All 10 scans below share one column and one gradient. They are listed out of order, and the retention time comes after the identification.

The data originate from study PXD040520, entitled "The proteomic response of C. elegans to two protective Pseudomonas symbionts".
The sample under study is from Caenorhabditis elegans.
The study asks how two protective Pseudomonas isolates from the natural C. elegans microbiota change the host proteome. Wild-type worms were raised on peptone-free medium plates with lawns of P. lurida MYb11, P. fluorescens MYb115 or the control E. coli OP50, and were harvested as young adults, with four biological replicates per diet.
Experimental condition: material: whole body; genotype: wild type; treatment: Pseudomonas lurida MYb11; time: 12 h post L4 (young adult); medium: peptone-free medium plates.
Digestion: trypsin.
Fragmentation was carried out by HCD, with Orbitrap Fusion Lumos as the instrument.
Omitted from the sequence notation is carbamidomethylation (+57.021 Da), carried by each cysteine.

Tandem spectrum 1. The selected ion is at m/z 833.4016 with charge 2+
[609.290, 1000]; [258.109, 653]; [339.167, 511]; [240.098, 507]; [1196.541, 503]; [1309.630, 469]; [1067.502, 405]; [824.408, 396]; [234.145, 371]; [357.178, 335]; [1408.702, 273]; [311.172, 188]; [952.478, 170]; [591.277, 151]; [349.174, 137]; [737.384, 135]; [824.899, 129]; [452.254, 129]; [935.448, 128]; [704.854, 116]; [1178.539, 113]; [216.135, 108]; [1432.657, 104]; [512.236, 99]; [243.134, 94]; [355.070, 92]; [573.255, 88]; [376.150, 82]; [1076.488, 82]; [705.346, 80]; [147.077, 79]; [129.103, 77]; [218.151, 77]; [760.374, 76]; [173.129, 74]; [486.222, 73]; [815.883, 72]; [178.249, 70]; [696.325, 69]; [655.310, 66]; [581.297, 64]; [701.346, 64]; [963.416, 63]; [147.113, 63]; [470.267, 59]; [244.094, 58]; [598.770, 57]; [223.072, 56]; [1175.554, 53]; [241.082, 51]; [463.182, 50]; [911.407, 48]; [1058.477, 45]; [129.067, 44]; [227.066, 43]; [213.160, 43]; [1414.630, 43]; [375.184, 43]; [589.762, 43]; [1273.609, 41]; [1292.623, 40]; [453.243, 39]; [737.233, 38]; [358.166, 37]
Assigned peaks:
129.103,y1-H2O
147.113,y1
213.160,int. VL
216.135,y2-H2O
234.145,y2
240.098,b2-H2O
241.082,b2-NH3
243.134,int. LE
244.094,int. DQ
258.109,b2
339.167,b3-H2O
349.174,y3
357.178,b3
376.150,int. PYD
452.254,b4-H2O
453.243,b4-NH3
463.182,int. PYDS
470.267,b4
486.222,int. LEDQ
512.236,y4
581.297,b5-H2O
589.762,y10-H2O(2+)
591.277,y5-H2O
598.770,y10(2+)
609.290,y5
655.310,y11(2+)
696.325,b6-H2O
704.854,y12(2+)
737.384,y6
760.374,y13-NH3(2+)
824.408,y7
824.899,p-NH3(2+)
911.407,b8-H2O
935.448,y8-NH3
952.478,y8
1067.502,y9
1178.539,y10-H2O
1196.541,y10
1309.630,y11
1408.702,y12
1432.657,b12
Top candidate: EQVLEDQSKPYDSK (very strong)
tR = 51.1 min

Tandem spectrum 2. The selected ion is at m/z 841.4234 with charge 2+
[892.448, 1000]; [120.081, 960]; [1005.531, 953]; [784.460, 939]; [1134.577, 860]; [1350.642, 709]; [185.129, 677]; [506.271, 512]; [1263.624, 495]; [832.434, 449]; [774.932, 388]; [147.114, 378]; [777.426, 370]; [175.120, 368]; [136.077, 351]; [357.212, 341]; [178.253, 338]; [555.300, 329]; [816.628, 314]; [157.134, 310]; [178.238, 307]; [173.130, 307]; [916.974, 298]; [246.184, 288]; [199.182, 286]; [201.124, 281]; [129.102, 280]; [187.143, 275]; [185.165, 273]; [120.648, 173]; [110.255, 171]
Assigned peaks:
120.081,imm(F)
129.102,y1-H2O
147.114,y1
157.134,a2
173.130,int. TV-CO
185.129,b2
201.124,int. TV
246.184,y2
357.212,y3-H2O
506.271,y4
777.426,y7
832.434,p-H2O(2+)
892.448,y8
1005.531,y9
1134.577,y10
1263.624,y11
1350.642,y12
Top candidate: LAFSEELDATVMEVK (very strong)
tR = 139.1 min

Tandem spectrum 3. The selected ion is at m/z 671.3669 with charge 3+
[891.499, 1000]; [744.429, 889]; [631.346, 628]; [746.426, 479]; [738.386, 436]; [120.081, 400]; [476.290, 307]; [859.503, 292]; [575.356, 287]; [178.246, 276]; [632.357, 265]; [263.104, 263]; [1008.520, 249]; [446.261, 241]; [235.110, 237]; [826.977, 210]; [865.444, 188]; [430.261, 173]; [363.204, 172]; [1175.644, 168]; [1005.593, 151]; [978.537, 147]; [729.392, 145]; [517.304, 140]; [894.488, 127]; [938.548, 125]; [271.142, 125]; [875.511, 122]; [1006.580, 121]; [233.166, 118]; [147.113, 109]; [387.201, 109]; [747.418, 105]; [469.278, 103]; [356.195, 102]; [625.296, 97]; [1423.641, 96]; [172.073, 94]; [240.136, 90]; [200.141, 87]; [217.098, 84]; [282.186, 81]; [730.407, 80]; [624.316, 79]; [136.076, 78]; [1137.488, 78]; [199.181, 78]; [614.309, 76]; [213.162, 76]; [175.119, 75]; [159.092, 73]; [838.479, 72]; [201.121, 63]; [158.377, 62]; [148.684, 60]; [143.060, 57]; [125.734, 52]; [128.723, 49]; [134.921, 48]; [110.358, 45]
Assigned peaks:
120.081,imm(F)
147.113,y1
172.073,int. GN
213.162,int. LV
235.110,a2
263.104,b2
271.142,int. VGN
356.195,int. INAG
363.204,int. PPPA
446.261,y4
476.290,int. PPPAL
517.304,y5
575.356,int. PPPALV
625.296,b6
631.346,y6
738.386,b7
744.429,y7
826.977,y16(2+)
875.511,y17(2+)
891.499,y8
894.488,b9
1008.520,b10
1175.644,y11
Top candidate: FDPPPALVGNLFINAGLEK (very strong)
tR = 159.0 min

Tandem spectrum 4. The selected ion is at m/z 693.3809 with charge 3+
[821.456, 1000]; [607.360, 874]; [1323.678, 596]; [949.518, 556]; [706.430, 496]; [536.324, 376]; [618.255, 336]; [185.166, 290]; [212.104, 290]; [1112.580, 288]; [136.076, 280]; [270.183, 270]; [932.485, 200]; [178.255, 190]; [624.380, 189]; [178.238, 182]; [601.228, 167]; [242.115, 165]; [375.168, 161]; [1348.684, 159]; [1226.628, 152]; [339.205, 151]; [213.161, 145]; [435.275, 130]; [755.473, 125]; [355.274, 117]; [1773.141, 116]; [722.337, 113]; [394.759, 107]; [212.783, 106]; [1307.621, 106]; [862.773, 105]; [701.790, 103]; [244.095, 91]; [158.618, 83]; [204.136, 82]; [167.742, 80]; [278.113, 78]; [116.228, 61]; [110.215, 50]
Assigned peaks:
136.076,imm(Y)
185.166,a2
212.104,int. PN
213.161,b2
244.095,int. QD
270.183,b3
278.113,int. NY
375.168,int. PNY
435.275,y3
536.324,y4
607.360,y5
618.255,int. PNYQD
624.380,b7-H2O
706.430,y6
755.473,b8
821.456,y7
932.485,y8-NH3
949.518,y8
1112.580,y9
1226.628,y10
1323.678,y11
Top candidate: LVGLSATLPNYQDVATFLR (very strong)
tR = 157.0 min

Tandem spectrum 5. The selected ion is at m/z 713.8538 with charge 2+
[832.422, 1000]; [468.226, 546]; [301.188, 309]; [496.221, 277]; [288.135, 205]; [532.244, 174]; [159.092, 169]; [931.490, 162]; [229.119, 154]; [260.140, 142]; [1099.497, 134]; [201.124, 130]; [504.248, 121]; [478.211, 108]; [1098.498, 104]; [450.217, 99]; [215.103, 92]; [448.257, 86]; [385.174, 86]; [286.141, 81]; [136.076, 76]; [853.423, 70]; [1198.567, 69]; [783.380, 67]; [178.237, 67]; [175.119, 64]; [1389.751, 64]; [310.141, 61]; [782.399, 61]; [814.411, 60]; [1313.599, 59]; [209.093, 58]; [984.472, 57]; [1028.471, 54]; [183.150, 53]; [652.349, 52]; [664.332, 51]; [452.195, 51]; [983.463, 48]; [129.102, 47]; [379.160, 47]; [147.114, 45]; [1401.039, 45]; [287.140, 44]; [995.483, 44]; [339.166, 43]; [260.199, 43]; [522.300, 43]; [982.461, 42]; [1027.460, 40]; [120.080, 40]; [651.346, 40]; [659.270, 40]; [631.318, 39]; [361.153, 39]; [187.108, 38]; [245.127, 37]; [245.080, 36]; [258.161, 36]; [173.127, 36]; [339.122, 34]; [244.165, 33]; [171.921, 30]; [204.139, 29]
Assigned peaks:
120.080,imm(F)
129.102,y1-H2O
147.114,y1
159.092,imm(W)
187.108,y2-NH3
209.093,b2
301.188,y3
310.141,b3
385.174,int. PATD
448.257,y4
468.226,a4
478.211,b4-H2O
496.221,b4
532.244,int. PATDF
652.349,int. PTWVPA
664.332,y6
814.411,y8-H2O
832.422,y8
931.490,y9
Top candidate: (pyro)-QPTWVPATDFPGK (very strong)
tR = 139.7 min

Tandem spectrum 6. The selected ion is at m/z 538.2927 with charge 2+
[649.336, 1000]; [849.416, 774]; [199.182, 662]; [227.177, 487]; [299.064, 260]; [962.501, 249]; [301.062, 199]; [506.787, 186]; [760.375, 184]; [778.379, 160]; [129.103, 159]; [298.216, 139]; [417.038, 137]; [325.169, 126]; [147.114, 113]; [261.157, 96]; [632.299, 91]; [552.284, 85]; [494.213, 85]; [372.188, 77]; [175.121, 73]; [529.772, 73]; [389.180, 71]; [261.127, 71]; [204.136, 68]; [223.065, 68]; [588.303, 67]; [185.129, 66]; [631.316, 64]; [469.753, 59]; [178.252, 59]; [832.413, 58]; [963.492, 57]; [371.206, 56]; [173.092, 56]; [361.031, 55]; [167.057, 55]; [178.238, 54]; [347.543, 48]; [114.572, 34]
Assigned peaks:
129.103,y1-H2O
147.114,y1
185.129,int. LA
199.182,a2
227.177,b2
261.127,int. PY
261.157,y2
298.216,b3
325.169,y5(2+)
371.206,y3-H2O
372.188,y3-NH3
552.284,y4
649.336,y5
760.375,y6-H2O
778.379,y6
849.416,y7
962.501,y8
Top candidate: ILAEPYQNK (very strong)
tR = 58.2 min

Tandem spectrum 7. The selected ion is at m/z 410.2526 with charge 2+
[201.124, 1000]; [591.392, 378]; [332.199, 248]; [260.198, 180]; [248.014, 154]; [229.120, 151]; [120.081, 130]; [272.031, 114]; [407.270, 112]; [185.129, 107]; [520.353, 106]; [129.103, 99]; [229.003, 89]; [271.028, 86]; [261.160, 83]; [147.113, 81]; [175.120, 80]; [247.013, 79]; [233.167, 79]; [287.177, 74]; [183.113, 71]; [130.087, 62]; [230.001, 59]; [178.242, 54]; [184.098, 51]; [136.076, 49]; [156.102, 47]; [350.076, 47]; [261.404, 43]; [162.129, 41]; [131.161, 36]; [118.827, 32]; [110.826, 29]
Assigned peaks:
120.081,imm(F)
129.103,y1-H2O
130.087,y1-NH3
147.113,y1
185.129,int. LA
201.124,a2
229.120,b2
233.167,int. LF-CO
260.198,y2
261.160,int. LF
332.199,int. ALF
407.270,y3
520.353,y4
591.392,y5
Top candidate: DLALFLK (very strong)
tR = 129.8 min

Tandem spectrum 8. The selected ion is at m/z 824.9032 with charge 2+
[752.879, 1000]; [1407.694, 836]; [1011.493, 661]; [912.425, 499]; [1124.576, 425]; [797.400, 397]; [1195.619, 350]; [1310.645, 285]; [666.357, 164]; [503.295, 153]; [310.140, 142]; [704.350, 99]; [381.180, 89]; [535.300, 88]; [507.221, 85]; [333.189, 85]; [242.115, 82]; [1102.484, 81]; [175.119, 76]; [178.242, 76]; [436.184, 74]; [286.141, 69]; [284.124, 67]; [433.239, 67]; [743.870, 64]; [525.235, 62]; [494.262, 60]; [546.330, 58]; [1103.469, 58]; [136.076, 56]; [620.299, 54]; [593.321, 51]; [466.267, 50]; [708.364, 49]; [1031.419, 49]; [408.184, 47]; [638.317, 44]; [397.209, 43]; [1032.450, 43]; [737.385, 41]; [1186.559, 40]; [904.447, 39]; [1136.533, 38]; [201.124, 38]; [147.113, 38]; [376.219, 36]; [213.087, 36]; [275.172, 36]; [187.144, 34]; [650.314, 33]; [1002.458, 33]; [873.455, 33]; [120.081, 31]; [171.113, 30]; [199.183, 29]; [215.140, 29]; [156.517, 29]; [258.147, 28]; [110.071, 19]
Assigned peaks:
136.076,imm(Y)
171.113,int. GI
175.119,y1
201.124,int. IS
213.087,int. PD
242.115,b3
258.147,int. GIS
284.124,int. PDA
310.140,int. PPD
333.189,y3
381.180,int. PPDA
397.209,int. PDAL
436.184,b5-H2O
494.262,int. PPDAL
503.295,y5
507.221,b6-H2O
525.235,b6
620.299,b7-H2O
638.317,b7
666.357,y6
704.350,y13(2+)
737.385,b8
743.870,y14-H2O(2+)
752.879,y14(2+)
797.400,y7
912.425,y8
1011.493,y9
1124.576,y10
1195.619,y11
1310.645,y12
1407.694,y13
Top candidate: SGPPDALVDMYGISAR (very strong)
tR = 125.8 min

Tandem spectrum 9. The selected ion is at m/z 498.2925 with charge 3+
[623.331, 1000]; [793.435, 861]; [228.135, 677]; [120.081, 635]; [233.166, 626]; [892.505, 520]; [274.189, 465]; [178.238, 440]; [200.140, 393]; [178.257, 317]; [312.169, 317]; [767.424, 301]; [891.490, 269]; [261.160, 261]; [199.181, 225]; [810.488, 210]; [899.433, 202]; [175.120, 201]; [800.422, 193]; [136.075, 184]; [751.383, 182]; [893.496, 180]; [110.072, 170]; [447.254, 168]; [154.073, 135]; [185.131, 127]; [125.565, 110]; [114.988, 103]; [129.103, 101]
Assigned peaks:
110.072,imm(H)
120.081,imm(F)
175.120,y1
200.140,int. IN-CO
228.135,int. IN
233.166,a2
261.160,b2
274.189,y2
312.169,y5(2+)
623.331,y5
793.435,y7
892.505,y8
Top candidate: FLINIVGIPHDVR (very strong)
tR = 132.7 min

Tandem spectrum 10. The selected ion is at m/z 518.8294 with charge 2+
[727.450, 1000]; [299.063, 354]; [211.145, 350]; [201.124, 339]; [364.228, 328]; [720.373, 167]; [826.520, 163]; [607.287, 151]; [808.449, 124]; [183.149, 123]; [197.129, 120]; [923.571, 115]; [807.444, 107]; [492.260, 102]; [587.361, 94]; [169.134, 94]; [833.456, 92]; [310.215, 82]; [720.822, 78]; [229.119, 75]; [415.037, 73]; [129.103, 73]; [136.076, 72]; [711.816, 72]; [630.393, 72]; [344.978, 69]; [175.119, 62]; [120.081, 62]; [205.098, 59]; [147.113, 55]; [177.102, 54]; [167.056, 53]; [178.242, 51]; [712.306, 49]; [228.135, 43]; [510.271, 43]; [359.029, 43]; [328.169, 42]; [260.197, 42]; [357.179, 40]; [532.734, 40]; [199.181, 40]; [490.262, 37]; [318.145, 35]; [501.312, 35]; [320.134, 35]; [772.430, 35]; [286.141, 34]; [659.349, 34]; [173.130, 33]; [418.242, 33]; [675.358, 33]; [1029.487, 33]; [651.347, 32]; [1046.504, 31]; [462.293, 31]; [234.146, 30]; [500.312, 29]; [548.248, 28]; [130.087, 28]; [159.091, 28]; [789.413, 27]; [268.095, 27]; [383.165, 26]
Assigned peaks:
175.119,y1
183.149,a2
211.145,b2
310.215,b3
364.228,y7(2+)
418.242,y4
462.293,y9(2+)
630.393,y6
727.450,y7
826.520,y8
923.571,y9
Top candidate: IPVPLVSVGR (very strong)
tR = 112.4 min